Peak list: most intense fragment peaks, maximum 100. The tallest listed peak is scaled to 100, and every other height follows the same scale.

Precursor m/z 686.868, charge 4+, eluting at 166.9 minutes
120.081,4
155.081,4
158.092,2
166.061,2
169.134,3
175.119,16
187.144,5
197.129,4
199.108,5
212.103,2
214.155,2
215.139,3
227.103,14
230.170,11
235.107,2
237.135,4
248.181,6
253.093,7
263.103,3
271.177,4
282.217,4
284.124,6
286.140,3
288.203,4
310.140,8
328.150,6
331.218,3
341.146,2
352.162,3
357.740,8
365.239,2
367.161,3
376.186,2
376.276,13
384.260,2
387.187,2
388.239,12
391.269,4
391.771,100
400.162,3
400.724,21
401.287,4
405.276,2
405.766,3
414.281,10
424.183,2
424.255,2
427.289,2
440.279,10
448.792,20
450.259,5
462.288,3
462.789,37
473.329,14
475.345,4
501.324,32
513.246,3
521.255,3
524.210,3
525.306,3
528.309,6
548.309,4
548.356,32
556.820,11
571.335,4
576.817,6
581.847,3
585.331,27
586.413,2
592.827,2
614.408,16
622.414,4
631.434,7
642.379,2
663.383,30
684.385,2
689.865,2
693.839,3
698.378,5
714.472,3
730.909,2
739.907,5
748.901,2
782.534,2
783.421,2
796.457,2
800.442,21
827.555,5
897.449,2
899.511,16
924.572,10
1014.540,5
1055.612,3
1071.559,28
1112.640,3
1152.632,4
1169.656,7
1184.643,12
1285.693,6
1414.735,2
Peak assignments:
120.081 F immonium
158.092 y1-NH3
175.119 y1
212.103 internal GGP
230.170 whole tag
271.177 y2-NH3
284.124 internal GPE
286.140 internal LGD
288.203 y2
310.140 internal PET-H2O
328.150 internal PET
331.218 b1
341.146 internal GGPE
352.162 internal DVH
376.186 internal DFL
384.260 y3-NH3
387.187 internal TLGD
388.239 b2
400.162 internal HDF
400.724 y6²⁺
401.287 y3
450.259 y7²⁺
473.329 a3
501.324 b3
513.246 internal HDFL
548.356 y4
586.413 a4
592.827 y10²⁺
614.408 b4
663.383 y5
783.421 y6-NH3
800.442 y6
899.511 y7
924.572 b7-CH4SO
1014.540 y8
1055.612 b8-CH4SO
1071.559 y9
1112.640 b9-CH4SO
1169.656 b10-CH4SO
1184.643 y10
1285.693 y11
1414.735 y12
Call: [TMT6plex]-TGILM[Oxidation]LNMGGPETLGDVHDFLLR - 55%; or [TMT6plex]-TGILMLNM[Oxidation]GGPETLGDVHDFLLR - 35%
Source protein: Ferrochelatase, mitochondrial (FECH, P22830)
Protein positions: 69-91
Taxon: Homo sapiens

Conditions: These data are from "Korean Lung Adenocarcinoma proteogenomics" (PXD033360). Organism of origin: Homo sapiens. Sample details: material: lung tissue; clinical group: never-smoker lung adenocarcinoma without EGFR or ALK alteration; extract: tryptic peptides, high-pH reversed-phase fraction, global proteome; fraction: 18. Protease used: trypsin. The instrument was Q Exactive, and the fragmentation method was HCD.